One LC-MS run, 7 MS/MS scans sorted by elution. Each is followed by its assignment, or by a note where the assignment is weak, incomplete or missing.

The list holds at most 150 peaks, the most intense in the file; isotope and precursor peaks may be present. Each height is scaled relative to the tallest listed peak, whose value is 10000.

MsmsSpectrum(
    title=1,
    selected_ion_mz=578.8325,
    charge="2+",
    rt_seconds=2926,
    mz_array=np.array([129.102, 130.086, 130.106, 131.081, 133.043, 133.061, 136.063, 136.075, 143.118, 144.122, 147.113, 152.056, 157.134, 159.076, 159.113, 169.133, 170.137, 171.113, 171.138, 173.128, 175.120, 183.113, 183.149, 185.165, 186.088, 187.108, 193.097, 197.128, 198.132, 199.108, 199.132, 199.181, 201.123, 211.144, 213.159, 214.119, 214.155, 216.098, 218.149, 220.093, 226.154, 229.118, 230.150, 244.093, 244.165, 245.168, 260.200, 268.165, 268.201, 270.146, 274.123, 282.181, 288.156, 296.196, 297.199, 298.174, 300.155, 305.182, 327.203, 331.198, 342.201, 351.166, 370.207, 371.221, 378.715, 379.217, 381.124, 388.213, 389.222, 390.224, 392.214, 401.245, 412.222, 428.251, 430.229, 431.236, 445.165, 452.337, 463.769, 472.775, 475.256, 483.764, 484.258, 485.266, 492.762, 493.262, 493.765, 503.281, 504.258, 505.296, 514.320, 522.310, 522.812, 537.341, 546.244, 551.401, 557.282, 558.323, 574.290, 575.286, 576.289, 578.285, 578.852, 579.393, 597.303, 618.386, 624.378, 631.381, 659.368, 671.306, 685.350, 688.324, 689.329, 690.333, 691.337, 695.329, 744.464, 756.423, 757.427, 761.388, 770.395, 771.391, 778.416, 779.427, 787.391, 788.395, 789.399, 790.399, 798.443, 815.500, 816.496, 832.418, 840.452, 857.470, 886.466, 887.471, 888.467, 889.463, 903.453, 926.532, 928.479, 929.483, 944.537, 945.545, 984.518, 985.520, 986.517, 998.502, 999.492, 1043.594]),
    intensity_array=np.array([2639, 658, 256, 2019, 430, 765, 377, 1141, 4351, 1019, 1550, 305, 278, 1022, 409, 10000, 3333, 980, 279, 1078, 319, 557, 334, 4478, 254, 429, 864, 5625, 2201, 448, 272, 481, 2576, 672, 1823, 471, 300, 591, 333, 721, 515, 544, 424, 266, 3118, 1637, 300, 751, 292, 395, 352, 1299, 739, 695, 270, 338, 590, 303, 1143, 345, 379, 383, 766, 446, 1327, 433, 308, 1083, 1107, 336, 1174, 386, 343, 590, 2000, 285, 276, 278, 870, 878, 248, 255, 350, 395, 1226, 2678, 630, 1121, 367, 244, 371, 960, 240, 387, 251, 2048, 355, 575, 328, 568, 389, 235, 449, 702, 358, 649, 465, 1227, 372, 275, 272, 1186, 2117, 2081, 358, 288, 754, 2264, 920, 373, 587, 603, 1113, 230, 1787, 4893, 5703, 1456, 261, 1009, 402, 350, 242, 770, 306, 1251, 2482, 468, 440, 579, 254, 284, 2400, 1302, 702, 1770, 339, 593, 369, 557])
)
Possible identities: {"ISVTPTKPLSN": 0.90}
Molecular formula: C51H89N13O17
Cleavages seen: 8 of 10
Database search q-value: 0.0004
Protein's organism: Cupriavidus metallidurans
Peak assignments: 133.061 -> y1 | 173.128 -> a2 | 183.113 -> b2-18 | 201.123 -> b2 | 220.093 -> y2 | 282.181 -> b3-18 | 370.207 -> y7-17^2 | 378.715 -> y7^2 | 379.217 -> y7^2+i | 401.245 -> b4 | 412.222 -> y4-18 | 430.229 -> y4 | 431.236 -> y4+i | 558.323 -> y5 | 659.368 -> y6 | 756.423 -> y7 | 757.427 -> y7+i | 840.452 -> y8-17 | 857.470 -> y8

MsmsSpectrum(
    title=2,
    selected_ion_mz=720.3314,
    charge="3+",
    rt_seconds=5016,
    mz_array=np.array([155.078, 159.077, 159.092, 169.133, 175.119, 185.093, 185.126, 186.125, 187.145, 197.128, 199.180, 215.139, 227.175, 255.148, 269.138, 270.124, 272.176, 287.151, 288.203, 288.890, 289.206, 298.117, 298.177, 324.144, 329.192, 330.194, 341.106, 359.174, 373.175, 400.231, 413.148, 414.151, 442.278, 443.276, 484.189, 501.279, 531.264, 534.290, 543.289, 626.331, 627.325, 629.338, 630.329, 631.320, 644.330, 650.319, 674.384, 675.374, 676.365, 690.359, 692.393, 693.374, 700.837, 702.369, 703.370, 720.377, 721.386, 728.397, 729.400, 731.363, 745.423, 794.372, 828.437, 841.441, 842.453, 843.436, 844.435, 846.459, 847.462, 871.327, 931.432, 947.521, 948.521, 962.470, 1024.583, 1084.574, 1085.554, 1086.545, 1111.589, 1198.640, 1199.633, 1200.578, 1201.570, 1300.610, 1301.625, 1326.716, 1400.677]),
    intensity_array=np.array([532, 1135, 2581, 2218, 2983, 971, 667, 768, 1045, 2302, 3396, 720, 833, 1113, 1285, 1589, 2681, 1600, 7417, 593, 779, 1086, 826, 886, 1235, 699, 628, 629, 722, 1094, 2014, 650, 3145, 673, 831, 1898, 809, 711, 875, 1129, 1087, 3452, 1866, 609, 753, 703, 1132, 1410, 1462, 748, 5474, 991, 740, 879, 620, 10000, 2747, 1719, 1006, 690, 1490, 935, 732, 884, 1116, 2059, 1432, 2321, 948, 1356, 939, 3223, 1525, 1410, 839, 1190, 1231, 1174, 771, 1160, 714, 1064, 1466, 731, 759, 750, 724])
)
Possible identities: {"QWN[+0.9840]AASDDWHTTAATVDLR": 0.85}
Molecular formula: C93H135N27O33
Cleavages seen: 8 of 18
Protein's organism: Cupriavidus metallidurans
Peak assignments: 159.092 -> imm(W) | 175.119 -> y1 | 287.151 -> a2 | 288.203 -> y2 | 289.206 -> y2+i | 298.117 -> b2-17 | 413.148 -> b3-17 | 414.151 -> b3-17+i | 484.189 -> b4-17 | 627.325 -> y11-17^2 | 674.384 -> y6 | 728.397 -> y7-17 | 729.400 -> y7-17+i | 745.423 -> y7 | 794.372 -> y14^2 | 846.459 -> y8 | 847.462 -> y8+i | 871.327 -> b8-18 | 947.521 -> y9 | 948.521 -> y9+i | 1084.574 -> y10

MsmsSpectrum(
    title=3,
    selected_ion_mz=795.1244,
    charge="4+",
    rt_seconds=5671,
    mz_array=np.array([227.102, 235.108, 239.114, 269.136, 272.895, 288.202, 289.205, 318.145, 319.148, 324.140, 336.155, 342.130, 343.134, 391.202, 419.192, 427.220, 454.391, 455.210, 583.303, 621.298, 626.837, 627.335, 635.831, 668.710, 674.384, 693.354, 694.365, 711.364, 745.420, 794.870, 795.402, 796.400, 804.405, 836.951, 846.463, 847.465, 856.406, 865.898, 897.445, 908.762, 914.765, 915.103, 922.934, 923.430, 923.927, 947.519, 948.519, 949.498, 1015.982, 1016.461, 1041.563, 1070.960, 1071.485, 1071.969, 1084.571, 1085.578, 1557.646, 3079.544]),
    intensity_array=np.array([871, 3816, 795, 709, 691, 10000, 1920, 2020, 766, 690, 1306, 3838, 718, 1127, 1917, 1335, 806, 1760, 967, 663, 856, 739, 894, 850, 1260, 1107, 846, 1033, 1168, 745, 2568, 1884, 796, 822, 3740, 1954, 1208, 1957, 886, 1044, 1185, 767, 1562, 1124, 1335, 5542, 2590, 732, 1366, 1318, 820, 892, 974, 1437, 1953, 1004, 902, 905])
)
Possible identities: {"AYTTPEDIKQWN[+0.9840]AASDDWHTTAATVDLR": 0.90}
Molecular formula: C139H205N37O49
Cleavages seen: 12 of 27
Protein's organism: Cupriavidus metallidurans
Peak assignments: 227.102 -> int(PE) | 235.108 -> b2 | 239.114 -> int(HT) | 288.202 -> y2 | 289.205 -> y2+i | 318.145 -> b3-18 | 319.148 -> b3-18+i | 336.155 -> b3 | 342.130 -> int(PED) | 343.134 -> int(PED)+i | 419.192 -> b4-18 | 626.837 -> y11-18^2 | 627.335 -> y11-18^2+i | 635.831 -> y11^2 | 674.384 -> y6 | 693.354 -> y12^2 | 711.364 -> int(PEDIKQ) | 745.420 -> y7 | 846.463 -> y8 | 847.465 -> y8+i | 856.406 -> y16-18^2 | 922.934 -> y17^2 | 923.430 -> y17^2+i | 923.927 -> y17^2+2i | 947.519 -> y9 | 948.519 -> y9+i | 1015.982 -> y18^2 | 1071.485 -> y19-17^2 | 1084.571 -> y10 | 1085.578 -> y10+i

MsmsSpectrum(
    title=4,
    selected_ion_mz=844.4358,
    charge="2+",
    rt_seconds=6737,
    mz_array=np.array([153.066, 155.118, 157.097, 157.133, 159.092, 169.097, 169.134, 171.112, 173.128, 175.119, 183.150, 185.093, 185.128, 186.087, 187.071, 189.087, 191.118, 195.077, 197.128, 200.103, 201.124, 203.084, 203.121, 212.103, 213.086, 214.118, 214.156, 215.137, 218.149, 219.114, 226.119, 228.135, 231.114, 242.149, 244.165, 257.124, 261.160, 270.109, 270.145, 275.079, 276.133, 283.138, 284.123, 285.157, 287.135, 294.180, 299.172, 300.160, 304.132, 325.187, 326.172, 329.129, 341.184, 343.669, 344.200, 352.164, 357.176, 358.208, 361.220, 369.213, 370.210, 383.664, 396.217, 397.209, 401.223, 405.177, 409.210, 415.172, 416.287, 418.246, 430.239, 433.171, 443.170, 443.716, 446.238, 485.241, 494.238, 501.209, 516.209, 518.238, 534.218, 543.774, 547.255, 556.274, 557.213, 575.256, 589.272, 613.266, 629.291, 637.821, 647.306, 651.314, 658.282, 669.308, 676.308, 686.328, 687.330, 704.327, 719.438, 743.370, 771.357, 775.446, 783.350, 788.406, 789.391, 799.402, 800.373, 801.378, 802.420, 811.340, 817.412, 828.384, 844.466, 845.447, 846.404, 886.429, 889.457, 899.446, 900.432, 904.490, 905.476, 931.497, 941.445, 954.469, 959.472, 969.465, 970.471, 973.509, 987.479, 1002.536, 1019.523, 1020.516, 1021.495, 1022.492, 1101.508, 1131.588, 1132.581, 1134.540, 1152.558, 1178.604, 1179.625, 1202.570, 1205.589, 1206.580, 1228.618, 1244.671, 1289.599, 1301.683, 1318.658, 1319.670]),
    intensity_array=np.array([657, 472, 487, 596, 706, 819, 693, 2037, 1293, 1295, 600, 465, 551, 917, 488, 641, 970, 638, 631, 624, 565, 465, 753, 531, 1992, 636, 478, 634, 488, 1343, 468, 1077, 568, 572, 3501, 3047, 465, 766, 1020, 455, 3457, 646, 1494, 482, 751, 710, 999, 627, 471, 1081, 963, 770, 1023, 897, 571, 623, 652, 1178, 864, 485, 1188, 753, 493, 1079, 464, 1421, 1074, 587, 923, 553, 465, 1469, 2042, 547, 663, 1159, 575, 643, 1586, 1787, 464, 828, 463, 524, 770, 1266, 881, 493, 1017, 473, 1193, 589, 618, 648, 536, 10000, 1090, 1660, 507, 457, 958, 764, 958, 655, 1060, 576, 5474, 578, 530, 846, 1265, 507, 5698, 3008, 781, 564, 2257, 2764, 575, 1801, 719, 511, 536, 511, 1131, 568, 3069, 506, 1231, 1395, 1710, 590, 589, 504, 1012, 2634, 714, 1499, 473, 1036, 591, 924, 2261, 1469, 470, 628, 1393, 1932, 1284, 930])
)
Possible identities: {"AGQLLADN[+0.9840]EWLTSIR": 0.90}
Molecular formula: C74H118N20O25
Cleavages seen: 8 of 14
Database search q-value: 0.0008
Protein's organism: Cupriavidus metallidurans
Peak assignments: 159.092 -> imm(W) | 175.119 -> y1 | 257.124 -> b3 | 358.208 -> y3-17 | 370.210 -> b4 | 651.314 -> y11-17^2 | 775.446 -> y6 | 904.490 -> y7 | 1019.523 -> y8 | 1134.540 -> y9 | 1205.589 -> y10 | 1318.658 -> y11 | 1319.670 -> y11+i

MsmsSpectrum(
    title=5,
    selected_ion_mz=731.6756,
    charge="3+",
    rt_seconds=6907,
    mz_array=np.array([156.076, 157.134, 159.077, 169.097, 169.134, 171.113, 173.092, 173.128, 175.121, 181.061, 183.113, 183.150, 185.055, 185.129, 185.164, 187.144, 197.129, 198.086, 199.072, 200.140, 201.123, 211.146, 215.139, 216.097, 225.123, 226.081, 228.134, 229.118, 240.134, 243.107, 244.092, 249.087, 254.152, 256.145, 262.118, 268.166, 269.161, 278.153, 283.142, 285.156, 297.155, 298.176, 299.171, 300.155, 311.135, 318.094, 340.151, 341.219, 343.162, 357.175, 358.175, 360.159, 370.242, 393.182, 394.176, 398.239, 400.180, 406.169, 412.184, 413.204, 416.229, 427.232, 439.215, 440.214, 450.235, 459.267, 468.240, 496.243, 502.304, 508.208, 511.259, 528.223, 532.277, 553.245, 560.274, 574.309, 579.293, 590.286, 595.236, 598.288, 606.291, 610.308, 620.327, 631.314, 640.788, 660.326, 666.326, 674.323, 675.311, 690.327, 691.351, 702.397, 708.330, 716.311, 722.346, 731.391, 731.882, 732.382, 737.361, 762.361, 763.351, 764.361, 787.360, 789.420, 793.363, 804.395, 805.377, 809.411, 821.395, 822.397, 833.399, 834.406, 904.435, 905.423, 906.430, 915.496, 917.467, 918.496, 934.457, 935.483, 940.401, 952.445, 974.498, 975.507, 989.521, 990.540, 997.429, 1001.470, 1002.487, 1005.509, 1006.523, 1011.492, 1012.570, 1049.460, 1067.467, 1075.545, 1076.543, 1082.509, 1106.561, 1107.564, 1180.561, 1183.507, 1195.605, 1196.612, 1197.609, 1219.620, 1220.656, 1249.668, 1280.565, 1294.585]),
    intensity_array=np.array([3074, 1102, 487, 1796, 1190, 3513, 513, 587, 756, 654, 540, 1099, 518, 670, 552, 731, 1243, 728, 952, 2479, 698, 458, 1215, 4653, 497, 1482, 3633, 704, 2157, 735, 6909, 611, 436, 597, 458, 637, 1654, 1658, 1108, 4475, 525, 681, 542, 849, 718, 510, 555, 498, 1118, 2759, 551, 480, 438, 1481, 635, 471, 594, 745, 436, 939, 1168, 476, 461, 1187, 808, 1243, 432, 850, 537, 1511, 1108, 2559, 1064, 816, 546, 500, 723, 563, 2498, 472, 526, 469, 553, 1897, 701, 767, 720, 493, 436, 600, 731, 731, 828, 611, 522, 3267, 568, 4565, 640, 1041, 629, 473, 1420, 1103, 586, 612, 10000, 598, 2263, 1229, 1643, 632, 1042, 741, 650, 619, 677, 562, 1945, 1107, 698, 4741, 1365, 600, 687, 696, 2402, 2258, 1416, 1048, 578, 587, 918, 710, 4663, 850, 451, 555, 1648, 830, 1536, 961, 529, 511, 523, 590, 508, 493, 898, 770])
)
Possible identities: {"FYTFYGN[+0.9840]GLGAPAAMGDAGVGR": 0.85}
Molecular formula: C99H141N25O30S
Cleavages seen: 9 of 21
Protein's organism: Cupriavidus metallidurans
Peak assignments: 175.121 -> y1 | 283.142 -> a2 | 311.135 -> b2 | 394.176 -> b3-18 | 412.184 -> b3 | 459.267 -> y5 | 631.314 -> y7 | 762.361 -> y8 | 833.399 -> y9 | 834.406 -> y9+i | 904.435 -> y10 | 1001.470 -> y11

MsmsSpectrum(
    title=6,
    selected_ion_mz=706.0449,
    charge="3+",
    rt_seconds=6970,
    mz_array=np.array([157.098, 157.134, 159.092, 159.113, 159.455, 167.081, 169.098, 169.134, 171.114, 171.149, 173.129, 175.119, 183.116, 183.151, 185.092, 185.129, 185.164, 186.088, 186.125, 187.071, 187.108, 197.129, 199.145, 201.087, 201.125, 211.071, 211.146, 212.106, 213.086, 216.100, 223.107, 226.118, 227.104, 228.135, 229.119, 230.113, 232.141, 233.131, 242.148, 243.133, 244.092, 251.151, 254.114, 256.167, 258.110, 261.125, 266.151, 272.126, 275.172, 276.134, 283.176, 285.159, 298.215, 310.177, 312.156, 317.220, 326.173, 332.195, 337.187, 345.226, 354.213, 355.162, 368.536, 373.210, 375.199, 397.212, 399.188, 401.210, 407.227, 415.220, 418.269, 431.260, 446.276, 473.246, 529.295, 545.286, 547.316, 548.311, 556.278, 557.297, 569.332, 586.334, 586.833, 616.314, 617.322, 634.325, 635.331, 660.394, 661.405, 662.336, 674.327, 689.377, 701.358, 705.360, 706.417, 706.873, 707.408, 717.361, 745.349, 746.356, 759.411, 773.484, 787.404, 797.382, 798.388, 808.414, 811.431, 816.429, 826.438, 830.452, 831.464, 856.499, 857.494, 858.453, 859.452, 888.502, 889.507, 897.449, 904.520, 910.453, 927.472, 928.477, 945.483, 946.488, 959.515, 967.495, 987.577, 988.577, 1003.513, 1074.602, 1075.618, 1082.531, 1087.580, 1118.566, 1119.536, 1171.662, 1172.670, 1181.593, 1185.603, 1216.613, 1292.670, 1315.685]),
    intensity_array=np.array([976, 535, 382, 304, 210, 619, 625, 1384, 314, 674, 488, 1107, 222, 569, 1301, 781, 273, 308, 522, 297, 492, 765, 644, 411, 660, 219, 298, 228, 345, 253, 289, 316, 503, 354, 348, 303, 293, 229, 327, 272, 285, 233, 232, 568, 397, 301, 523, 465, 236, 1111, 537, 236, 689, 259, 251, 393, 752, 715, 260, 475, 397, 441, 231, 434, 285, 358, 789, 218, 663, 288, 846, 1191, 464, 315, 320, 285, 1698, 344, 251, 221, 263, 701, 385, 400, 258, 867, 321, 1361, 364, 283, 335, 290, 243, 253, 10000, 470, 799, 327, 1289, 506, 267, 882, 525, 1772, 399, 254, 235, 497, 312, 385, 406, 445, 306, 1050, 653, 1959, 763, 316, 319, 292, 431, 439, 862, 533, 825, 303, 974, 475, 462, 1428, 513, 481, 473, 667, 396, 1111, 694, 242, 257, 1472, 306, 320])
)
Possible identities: {"APK[+57.0215]FDELSPSVDLLETGIK": 0.70}
Peak assignments: 159.113 -> y3^2 | 169.098 -> b2 | 201.125 -> y4-17^2 | 254.114 -> int(SPS-18) | 272.126 -> int(SPS) | 317.220 -> y3 | 337.187 -> b3-17 | 354.213 -> b3 | 399.188 -> int(PSVD) | 415.220 -> int(SVDL) | 418.269 -> y4 | 473.246 -> b8^2 | 529.295 -> y5-18 | 547.316 -> y5 | 556.278 -> b10-18^2 | 586.334 -> y11^2 | 586.833 -> y11^2+i | 616.314 -> b5 | 617.322 -> b5+i | 660.394 -> y6 | 717.361 -> a6 | 745.349 -> b6 | 746.356 -> b6+i | 773.484 -> y7 | 787.404 -> int(PK[+57.0215]FDEL) | 808.414 -> y15^2 | 858.453 -> b7 | 859.452 -> b7+i | 888.502 -> y8 | 889.507 -> y8+i | 927.472 -> b8-18 | 928.477 -> b8-18+i | 945.483 -> b8 | 946.488 -> b8+i | 987.577 -> y9 | 988.577 -> y9+i | 1074.602 -> y10 | 1171.662 -> y11 | 1172.670 -> y11+i

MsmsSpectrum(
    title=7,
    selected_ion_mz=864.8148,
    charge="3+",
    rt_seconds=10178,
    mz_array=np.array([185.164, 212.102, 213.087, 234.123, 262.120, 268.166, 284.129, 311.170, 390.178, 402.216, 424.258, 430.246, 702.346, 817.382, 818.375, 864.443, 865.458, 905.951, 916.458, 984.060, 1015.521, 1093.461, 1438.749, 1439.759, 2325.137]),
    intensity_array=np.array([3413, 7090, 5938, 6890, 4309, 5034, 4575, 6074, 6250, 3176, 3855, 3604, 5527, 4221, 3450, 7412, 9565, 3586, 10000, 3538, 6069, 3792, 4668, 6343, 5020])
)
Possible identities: {"NFQPVALIGTLPNVLVVN[+0.9840]ANSPWK": 0.80, "NFQPVALIGTLPNVLVVNAN[+0.9840]SPWK": 0.10}
Protein's organism: Cupriavidus metallidurans
Peak assignments (top candidate): 212.102 -> int(PN) | 234.123 -> a2 | 262.120 -> b2 | 268.166 -> int(PVA) | 311.170 -> int(PNV) | 390.178 -> b3 | 424.258 -> int(LPNV) | 430.246 -> y3 | 702.346 -> y6 | 817.382 -> y7 | 916.458 -> y8 | 1015.521 -> y9 | 1438.749 -> y13 | 1439.759 -> y13+i

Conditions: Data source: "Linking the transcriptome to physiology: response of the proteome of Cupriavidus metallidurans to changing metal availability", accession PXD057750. Taxonomy: Cupriavidus metallidurans CH34. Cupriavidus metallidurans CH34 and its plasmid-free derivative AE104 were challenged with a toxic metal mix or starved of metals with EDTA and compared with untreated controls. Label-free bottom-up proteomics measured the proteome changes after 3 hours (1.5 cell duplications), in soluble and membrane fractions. Ultrasonication, ultracentrifugation into soluble and membrane fractions, SP3 digestion with trypsin/Lys-C, C18 cleanup; 180 min nanoLC gradient, Orbitrap Exploris 480 with FAIMS, label-free. Sample details: medium: Tris-buffered mineral salt medium with sodium gluconate. Proteolytic enzyme: trypsin. MS/MS on Orbitrap Exploris 480, fragmentation by HCD.